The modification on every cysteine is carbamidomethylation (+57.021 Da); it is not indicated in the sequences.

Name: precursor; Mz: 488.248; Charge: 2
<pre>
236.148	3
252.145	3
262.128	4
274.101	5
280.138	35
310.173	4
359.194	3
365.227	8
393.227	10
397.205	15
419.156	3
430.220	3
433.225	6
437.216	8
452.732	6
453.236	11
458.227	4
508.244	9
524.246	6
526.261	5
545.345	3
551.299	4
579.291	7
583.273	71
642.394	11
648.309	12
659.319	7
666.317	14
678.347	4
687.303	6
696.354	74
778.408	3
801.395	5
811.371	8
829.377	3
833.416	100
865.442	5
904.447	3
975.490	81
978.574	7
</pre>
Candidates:
* AAHIGESYK (confident)
Modified residues: none
Theoretical neutral mass: 974.4821 Da
Intensity explained: 82%
Bond coverage: 7 of 8
From protein: Iron complex outermembrane recepter protein (SAMN05444388_10372, A0A1M5KGD8)
Residues: 323-331
Taxon: Flavobacterium johnsoniae
Observed mass: 974.481 Da
Annotation: {"833.416": "y7", "975.490": "precursor", "696.354": "y6", "583.273": "y5", "280.138": "b3", "397.205": "y3", "666.317": "b7", "648.309": "b7-H2O", "393.227": "b4", "508.244": "y4-H2O", "811.371": "b8-H2O", "365.227": "a4", "579.291": "b6", "452.732": "y8 2+", "274.101": "GES internal", "262.128": "b3-H2O", "310.173": "y2", "678.347": "y6-H2O", "829.377": "b8", "904.447": "y8", "252.145": "a3"}

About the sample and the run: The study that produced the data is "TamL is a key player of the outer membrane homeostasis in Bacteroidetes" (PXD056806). Sample organism: Flavobacterium johnsoniae. The sample: medium: CYE medium. The protein sample was treated with trypsin for digestion. Which instrument? timsTOF Pro.